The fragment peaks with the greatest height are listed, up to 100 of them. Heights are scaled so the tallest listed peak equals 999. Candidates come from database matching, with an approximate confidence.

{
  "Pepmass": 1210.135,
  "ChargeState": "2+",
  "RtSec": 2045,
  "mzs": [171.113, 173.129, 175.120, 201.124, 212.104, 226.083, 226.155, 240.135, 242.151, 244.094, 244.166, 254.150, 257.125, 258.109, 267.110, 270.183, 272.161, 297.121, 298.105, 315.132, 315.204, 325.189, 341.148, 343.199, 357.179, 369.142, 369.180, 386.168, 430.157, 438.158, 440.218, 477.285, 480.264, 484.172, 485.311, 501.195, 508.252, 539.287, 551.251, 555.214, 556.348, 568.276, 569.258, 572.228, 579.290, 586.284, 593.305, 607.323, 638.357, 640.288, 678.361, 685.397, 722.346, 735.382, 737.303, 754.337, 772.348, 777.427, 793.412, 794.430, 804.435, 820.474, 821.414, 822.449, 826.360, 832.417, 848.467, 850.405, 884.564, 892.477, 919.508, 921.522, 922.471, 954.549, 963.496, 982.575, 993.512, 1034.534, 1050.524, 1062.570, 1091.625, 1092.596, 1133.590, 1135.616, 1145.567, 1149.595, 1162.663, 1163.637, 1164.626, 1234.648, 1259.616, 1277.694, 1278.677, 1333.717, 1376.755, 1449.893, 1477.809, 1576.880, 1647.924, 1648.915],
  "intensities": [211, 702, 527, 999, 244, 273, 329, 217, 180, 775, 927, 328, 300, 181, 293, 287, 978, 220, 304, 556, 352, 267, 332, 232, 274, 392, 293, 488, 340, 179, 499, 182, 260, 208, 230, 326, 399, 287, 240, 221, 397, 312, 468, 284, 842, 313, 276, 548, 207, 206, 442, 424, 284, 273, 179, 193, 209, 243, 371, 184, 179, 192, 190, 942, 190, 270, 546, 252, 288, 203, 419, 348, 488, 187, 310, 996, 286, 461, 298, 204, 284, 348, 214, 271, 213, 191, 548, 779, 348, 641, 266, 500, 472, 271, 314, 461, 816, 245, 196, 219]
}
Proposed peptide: SIAANEADAVTVDAGLVHEAGLAPK
Confidence in the match: 99%
PTMs: none
Elemental formula: C104H171N29O37
Calculated monoisotopic mass: 2418.2391 Da
Matched intensity: 46%
Bonds covered: 18 of 24
Species: Cavia porcellus
Residues whose order the peaks leave open: S1-I2, N5-E6, A7-D8, G15-L16, G21-L22, P24-K25
Labelled peaks: 173.129 -> a2; 201.124 -> b2; 226.155 -> y2-H2O; 242.151 -> AGL internal; 244.094 -> DAG internal; 244.166 -> y2; 254.150 -> b3-H2O; 257.125 -> AAN internal; 258.109 -> ADA internal; 270.183 -> GLV internal; 272.161 -> b3; 297.121 -> ANE-H2O internal; 315.132 -> ANE internal; 315.204 -> y3; 325.189 -> b4-H2O; 343.199 -> b4; 357.179 -> ADAV internal; 386.168 -> AANE internal; 430.157 -> NEAD internal; 440.218 -> b5-NH3; 485.311 -> y5; 556.348 -> y6; 568.276 -> b6-H2O; 569.258 -> b6-NH3; 586.284 -> b6; 640.288 -> b7-NH3; 685.397 -> y7; 754.337 -> b8-H2O; 772.348 -> b8; 804.435 -> y8-H2O; 822.449 -> y8; 826.360 -> b9-NH3; 921.522 -> y9; 1091.625 -> y11; 1162.663 -> y12; 1277.694 -> y13; 1376.755 -> y14; 1477.809 -> y15; 1576.880 -> y16; 1647.924 -> y17; 1648.915 -> y17 iso1

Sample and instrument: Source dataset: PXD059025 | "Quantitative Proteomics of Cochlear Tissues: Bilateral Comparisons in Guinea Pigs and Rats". Species listed for the study: Rattus norvegicus and Cavia porcellus. The protease here was trypsin. Instrument: Q Exactive (fragmentation by HCD).